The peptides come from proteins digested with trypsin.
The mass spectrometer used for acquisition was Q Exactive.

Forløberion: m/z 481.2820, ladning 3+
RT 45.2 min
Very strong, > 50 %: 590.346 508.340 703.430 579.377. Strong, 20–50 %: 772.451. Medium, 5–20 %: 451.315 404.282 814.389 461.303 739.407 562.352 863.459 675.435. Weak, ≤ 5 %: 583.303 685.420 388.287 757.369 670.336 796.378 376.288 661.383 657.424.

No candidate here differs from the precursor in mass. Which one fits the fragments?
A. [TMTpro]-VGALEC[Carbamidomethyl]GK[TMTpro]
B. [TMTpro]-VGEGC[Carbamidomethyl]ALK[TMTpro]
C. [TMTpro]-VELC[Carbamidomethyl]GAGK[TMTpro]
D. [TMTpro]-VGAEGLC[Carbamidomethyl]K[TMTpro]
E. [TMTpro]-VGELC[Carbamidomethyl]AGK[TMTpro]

E, sequence [TMTpro]-VGELC[Carbamidomethyl]AGK[TMTpro]. Matched b and y ion counts: 4 for A, 4 for B, 5 for C, 4 for D and 9 for E.

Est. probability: 0.99
Peak annotations: 590.346 is b3; 508.340 is y2; 703.430 is b4; 579.377 is y3; 451.315 is y1; 404.282 is b1; 461.303 is b2; 739.407 is y4; 562.352 is a3; 863.459 is b5; 675.435 is a4; 685.420 is b4-18; 376.288 is a1